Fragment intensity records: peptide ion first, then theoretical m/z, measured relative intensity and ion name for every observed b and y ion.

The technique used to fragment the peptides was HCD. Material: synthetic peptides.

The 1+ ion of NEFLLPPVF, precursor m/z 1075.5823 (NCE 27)
244.093	30	b2
362.207	40	y3
391.161	130	b3
459.260	999	y4
504.245	120	b4
572.344	20	y5
617.329	30	b5

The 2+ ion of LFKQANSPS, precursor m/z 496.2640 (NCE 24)
203.103	999	y2
261.160	140	b2
290.135	200	y3
395.216	30	b7++
443.743	70	b8++
517.313	60	b4
588.350	60	b5
702.393	120	b6
731.368	390	y7
789.425	240	b7
878.437	140	y8

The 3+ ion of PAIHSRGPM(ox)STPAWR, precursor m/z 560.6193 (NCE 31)
169.097	709	b2
175.119	110	y1
265.148	30	y4++
282.181	140	b3
331.690	20	b6++
360.201	20	b7++
419.240	70	b4
482.245	30	b9++
509.742	10	y9++
525.761	20	b10++
529.288	220	y4
576.285	40	b11++
587.793	50	y10++
630.336	40	y5
631.309	539	y11++
660.330	50	b13++
699.838	999	y12++
717.368	60	y6
756.380	430	y13++
791.899	300	y14++
1018.477	10	y9

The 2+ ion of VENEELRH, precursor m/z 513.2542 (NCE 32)
156.077	250	y1
229.118	390	b2
312.178	110	y2
343.161	50	b3
399.199	150	y6++
425.262	240	y3
463.720	110	y7++
554.305	230	y4
683.347	260	y5
797.390	999	y6
870.432	120	b7
926.433	430	y7

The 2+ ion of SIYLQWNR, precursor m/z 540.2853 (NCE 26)
175.119	30	y1
201.123	340	b2
289.162	60	y2
302.154	30	y4++
358.696	20	y5++
364.187	250	b3
440.227	320	y6++
475.241	270	y3
477.271	50	b4
603.300	509	y4
716.384	410	y5
879.447	999	y6

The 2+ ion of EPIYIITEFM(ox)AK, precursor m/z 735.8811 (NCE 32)
147.113	40	y1
218.150	80	y2
227.103	110	b2
340.187	90	b3
365.185	200	y3
503.250	150	b4
512.254	300	y4
616.334	70	b5
641.296	160	y5
671.360	20	y11++
729.418	10	b6
742.344	689	y6
855.428	999	y7
968.512	480	y8
1131.575	290	y9
1244.660	60	y10

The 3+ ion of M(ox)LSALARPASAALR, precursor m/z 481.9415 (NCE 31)
175.119	50	y1
261.127	80	b2
343.203	10	y7++
348.159	20	b3
421.254	20	y8++
456.772	130	y9++
513.314	140	y10++
517.309	10	y5
548.833	240	y11++
588.346	20	y6
592.349	999	y12++
648.891	180	y13++
685.399	90	y7

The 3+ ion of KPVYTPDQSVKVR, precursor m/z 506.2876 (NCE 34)
175.119	220	y1
201.645	30	y3++
226.155	140	b2
251.179	60	y4++
274.187	150	y2
294.695	120	y5++
325.223	140	b3
358.724	170	y6++
401.211	20	b7++
402.282	440	y3
416.238	60	y7++
464.764	999	y8++
488.287	130	b4
501.351	280	y4
508.756	10	b9++
515.288	380	y9++
588.383	480	y5
589.334	310	b5
596.820	270	y10++
646.354	110	y11++
686.387	50	b6
694.880	280	y12++
716.441	260	y6
801.414	160	b7
831.468	130	y7
928.521	709	y8
1016.505	20	b9
1029.569	190	y9
1192.632	210	y10
1291.700	30	y11

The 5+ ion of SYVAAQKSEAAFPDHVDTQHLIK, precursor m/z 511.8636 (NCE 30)
147.113	180	y1
251.103	839	b2
255.674	20	y4++
260.197	180	y2
350.171	100	b3
370.227	20	y6++
373.281	80	y3
421.208	30	b4
434.898	140	y11+++
483.921	90	y12+++
510.340	40	y4
545.804	280	y9++
603.317	40	y10++
620.304	30	b6
627.312	40	b12++
646.002	90	y17+++
651.844	999	y11++
688.688	30	y18+++
712.367	260	y19+++
725.378	370	y12++
736.047	380	y20+++
739.446	40	y6
760.896	140	y13++
796.415	200	y14++
854.473	310	y7
860.936	80	y15++
904.452	330	y16++
953.541	180	y8
968.500	160	y17++
1090.600	40	y9
1302.680	100	y11

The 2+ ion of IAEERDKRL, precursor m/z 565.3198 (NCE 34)
185.128	50	b2
288.203	20	y2
344.217	50	y5++
408.738	180	y6++
416.298	739	y3
499.773	90	b8++
508.778	999	y8++
599.315	40	b5
714.342	799	b6
842.437	40	b7